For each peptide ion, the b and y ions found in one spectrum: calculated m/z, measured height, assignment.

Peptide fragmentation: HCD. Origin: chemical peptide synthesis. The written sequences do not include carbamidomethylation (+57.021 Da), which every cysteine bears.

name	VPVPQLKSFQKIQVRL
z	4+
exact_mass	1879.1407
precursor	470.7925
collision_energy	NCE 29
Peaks
132.1019;4 (y1)
197.1284;18 (b2)
387.2714;2 (y3)
418.2519;1 (b11 3+)
515.3300;8 (y4)
528.9910;100 (y13 3+)
559.8376;6 (y9 2+)
562.0138;9 (y14 3+)
594.3647;7 (y15 3+)
623.8851;4 (y10 2+)
628.4141;5 (y5)
680.4272;7 (y11 2+)
744.4565;4 (y12 2+)
756.5090;2 (y6)
792.9828;41 (y13 2+)
1118.6681;1 (y9)
//

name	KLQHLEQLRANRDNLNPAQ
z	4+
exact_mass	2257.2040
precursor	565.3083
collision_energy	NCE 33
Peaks
147.0764;44 (y1)
218.1135;2 (y2)
242.1863;2 (b2)
315.1663;3 (y3)
370.2449;2 (b3)
507.3038;2 (b4)
534.9656;1 (b13 3+)
572.9799;2 (b14 3+)
610.6746;8 (b15 3+)
648.6889;100 (b16 3+)
681.0399;14 (b17 3+)
704.7189;16 (b18 3+)
972.5297;4 (b16 2+)
//

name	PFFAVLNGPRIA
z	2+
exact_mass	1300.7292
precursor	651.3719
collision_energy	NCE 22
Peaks
203.1390;7 (y2)
245.1284;55 (b2)
392.1969;27 (b3)
456.2929;28 (y4)
463.2340;48 (b4)
513.3143;42 (y5)
529.3113;11 (y10 2+)
550.3060;19 (b10 2+)
562.3024;54 (b5)
606.8480;100 (b11 2+)
627.3573;51 (y6)
675.3865;31 (b6)
740.4413;62 (y7)
839.5098;35 (y8)
910.5469;34 (y9)
1057.6152;73 (y10)
1204.6837;15 (y11)
//

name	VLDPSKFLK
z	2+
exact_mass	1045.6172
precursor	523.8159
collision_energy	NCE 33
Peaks
147.1128;14 (y1)
213.1598;25 (b2)
260.1969;4 (y2)
328.1867;13 (b3)
360.2262;31 (y6 2+)
407.2653;10 (y3)
417.7396;12 (y7 2+)
474.2816;7 (y8 2+)
535.3602;6 (y4)
622.3923;14 (y5)
719.4450;100 (y6)
787.4349;3 (b7)
834.4720;57 (y7)
900.5189;2 (b8)
947.5560;14 (y8)
//

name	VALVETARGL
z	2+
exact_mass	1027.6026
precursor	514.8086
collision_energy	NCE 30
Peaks
132.1019;38 (y1)
171.1128;48 (b2)
189.1234;2 (y2)
284.1969;46 (b3)
345.2245;4 (y3)
373.2138;2 (y7 2+)
383.2653;8 (b4)
416.2616;10 (y4)
429.7558;4 (y8 2+)
449.2613;4 (b9 2+)
512.3079;3 (b5)
517.3093;34 (y5)
646.3519;100 (y6)
745.4203;68 (y7)
858.5043;45 (y8)
897.5153;31 (b9)
929.5414;17 (y9)
//

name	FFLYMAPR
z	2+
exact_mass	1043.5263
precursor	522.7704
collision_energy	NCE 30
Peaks
175.1190;5 (y1)
272.1717;7 (y2)
295.1441;50 (b2)
343.2088;13 (y3)
408.2282;8 (b3)
474.2493;38 (y4)
637.3126;76 (y5)
750.3967;100 (y6)
897.4651;13 (y7)
//

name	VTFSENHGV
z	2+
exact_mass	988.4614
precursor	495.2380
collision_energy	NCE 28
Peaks
118.0863;2 (y1)
201.1234;38 (b2)
312.1666;10 (y3)
395.1799;15 (y7 2+)
426.2096;7 (y4)
436.6985;5 (b8 2+)
445.7038;6 (y8 2+)
555.2521;11 (y5)
642.2842;56 (y6)
789.3526;100 (y7)
872.3897;5 (b8)
890.4003;38 (y8)
//

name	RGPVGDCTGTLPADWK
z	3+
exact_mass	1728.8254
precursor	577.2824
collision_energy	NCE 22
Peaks
147.1128;2 (y1)
291.6534;3 (b6 2+)
308.6581;18 (y5 2+)
333.1921;15 (y2)
365.2001;5 (y6 2+)
371.6687;4 (b7 2+)
410.2510;8 (b4)
422.1925;5 (b8 2+)
444.2347;1 (y8 2+)
448.2191;2 (y3)
450.7032;5 (b9 2+)
467.2725;3 (b5)
494.7585;3 (y9 2+)
501.2271;17 (b10 2+)
519.2562;2 (y4)
557.7691;8 (b11 2+)
574.7739;3 (y10 2+)
582.2994;11 (b6)
616.3090;100 (y5)
729.3930;15 (y6)
742.3301;10 (b7)
830.4407;12 (y7)
843.3777;8 (b8)
887.4622;24 (y8)
900.3992;6 (b9)
988.5098;7 (y9)
1001.4469;15 (b10)
1114.5310;7 (b11)
//

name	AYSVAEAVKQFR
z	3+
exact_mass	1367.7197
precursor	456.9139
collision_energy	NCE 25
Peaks
235.1077;9 (b2)
322.1397;1 (b3)
374.7269;2 (y6 2+)
439.2481;3 (y7 2+)
450.2459;3 (y3)
474.7667;20 (y8 2+)
524.3009;11 (y9 2+)
567.8170;100 (y10 2+)
578.3409;5 (y4)
649.3486;9 (y11 2+)
677.4093;3 (y5)
748.4464;3 (y6)
877.4890;2 (y7)
948.5261;4 (y8)
//

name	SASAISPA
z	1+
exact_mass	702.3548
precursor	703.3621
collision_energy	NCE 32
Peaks
159.0764;20 (b2)
187.1077;100 (y2)
246.1084;28 (b3)
274.1397;81 (y3)
317.1456;92 (b4)
430.2296;34 (b5)
517.2617;23 (b6)
//